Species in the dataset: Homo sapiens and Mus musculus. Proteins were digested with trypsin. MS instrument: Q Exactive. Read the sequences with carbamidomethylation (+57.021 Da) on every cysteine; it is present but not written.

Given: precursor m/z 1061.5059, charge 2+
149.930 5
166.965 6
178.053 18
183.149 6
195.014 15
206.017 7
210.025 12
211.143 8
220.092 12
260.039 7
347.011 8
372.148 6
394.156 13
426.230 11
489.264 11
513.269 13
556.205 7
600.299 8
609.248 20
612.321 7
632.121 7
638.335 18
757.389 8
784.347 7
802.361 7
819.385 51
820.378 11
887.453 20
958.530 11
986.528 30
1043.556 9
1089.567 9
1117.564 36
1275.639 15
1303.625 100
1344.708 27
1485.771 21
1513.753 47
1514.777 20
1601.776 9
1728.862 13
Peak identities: 220.092 -> y2 | 394.156 -> y4 | 609.248 -> y6 | 819.385 -> y8 | 600.299 -> b5 | 887.453 -> b8 | 986.528 -> b9 | 1117.564 -> b10 | 1303.625 -> b12 | 1513.753 -> b14 | 757.389 -> b14(2+) | 1728.862 -> b16 | 802.361 -> y8-17 | 958.530 -> a9 | 1089.567 -> a10 | 1275.639 -> a12 | 1485.771 -> a14 | 183.149 -> internal PI-28 | 211.143 -> internal PI | 513.269 -> internal PISQS
Rank 1: TLNDRSSIVMGEPISQSSSN - fairly high
Calculated monoisotopic mass: 2121.0008 Da; Precursor error: -1.7 ppm; Cleavages seen: 8 of 19; Protein: Polyribonucleotide nucleotidyltransferase 1, mitochondrial (PNPT1, Q8TCS8); Position in protein: 762-781; Species: Homo sapiens; Specificity: one end was not made by the enzyme; Residues whose order the peaks leave open: T1-R5, S6-I8, G11-E12, P13-I14, S15-Q16, S19-N20